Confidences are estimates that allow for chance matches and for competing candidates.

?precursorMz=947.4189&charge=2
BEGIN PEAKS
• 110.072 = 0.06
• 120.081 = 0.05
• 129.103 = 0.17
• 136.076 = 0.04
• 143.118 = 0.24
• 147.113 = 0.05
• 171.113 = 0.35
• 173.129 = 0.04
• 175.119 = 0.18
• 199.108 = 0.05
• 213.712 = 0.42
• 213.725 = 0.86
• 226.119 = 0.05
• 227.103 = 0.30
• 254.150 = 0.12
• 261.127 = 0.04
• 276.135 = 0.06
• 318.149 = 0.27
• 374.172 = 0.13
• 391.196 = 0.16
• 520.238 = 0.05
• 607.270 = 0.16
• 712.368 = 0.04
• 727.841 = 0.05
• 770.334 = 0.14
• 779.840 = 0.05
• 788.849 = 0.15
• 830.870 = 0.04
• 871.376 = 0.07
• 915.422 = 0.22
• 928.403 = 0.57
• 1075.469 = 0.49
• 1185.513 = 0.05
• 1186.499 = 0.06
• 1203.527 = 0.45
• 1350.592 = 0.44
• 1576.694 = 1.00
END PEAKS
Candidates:
1. GLM[Oxidation]PEFQFGTYSESER (high)
Elemental formula: C83H120N20O29S
Calculated mass: 1892.8251 Da
Explained intensity: 77%
Bond coverage: 12 of 15
Protein match: Lipid scramblase CLPTM1L (CLPTM1L, Q96KA5)
Protein positions: 376-391
Species: Homo sapiens
Measured neutral mass: 1892.823 Da
Fragment annotation:
imm. F	120.08
imm. Y	136.08
a2	143.12
b2	171.11
y1	175.12
internal PE-CO	199.11
internal PE	227.10
b3-CH4SO	254.15
internal LM[Oxidation]	261.13
internal FQ	276.14
b3	318.15
y3-NH3	374.17
y3	391.20
y4	520.24
y5	607.27
y6	770.33
y13-H2O++	779.84
y13++	788.85
y7	871.38
precursor-CH4SO++	915.42
y8	928.40
y9	1075.47
y10-H2O	1185.51
y10-NH3	1186.50
y10	1203.53
y11	1350.59
y13	1576.69

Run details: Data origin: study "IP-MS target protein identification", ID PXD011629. The sample: material: SDS-PAGE gel band of immunoprecipitate; treatment: immunoprecipitation with monoclonal antibody; extract: antibody pull-down, in-gel digest. Proteins were cut into peptides with trypsin. The peptide ions were fragmented by HCD.